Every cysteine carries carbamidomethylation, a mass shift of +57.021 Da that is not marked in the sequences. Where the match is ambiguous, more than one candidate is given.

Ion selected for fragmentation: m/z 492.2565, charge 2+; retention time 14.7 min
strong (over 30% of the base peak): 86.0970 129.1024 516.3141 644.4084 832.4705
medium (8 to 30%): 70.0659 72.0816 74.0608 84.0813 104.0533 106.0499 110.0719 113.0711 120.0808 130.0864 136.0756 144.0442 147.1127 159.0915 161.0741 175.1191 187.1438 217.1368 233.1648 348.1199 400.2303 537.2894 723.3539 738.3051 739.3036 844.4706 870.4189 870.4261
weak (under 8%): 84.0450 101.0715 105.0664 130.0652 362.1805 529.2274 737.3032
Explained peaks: {"y(1)": 175.1191, "y(3)": 400.2303, "y(4)": 537.2894, "y(6)": 723.3539, "y(6)^2": 362.1805, "y(7)": 870.4189, "a(2)": 233.1648, "Imm-P": 70.0659, "Imm-E-18": 84.0450, "Imm-L/I": 86.0970, "Imm-Q": 101.0715, "Imm-H": 110.0719, "Imm-F": 120.0808}
Proposed peptide: IFGEHPQR, probability 0.98
Mods: none
Molecular formula: C44H66N14O12
Monoisotopic mass: 982.4985 Da
Error: -0.0 ppm
Backbone bonds with an ion: 5 of 7
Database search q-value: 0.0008
Precursor neutral mass: 982.498 Da

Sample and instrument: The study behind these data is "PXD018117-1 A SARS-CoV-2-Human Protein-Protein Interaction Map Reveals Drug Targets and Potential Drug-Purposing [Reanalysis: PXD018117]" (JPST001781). Protease: trypsin. The experiment used Q Exactive Plus as its mass spectrometer.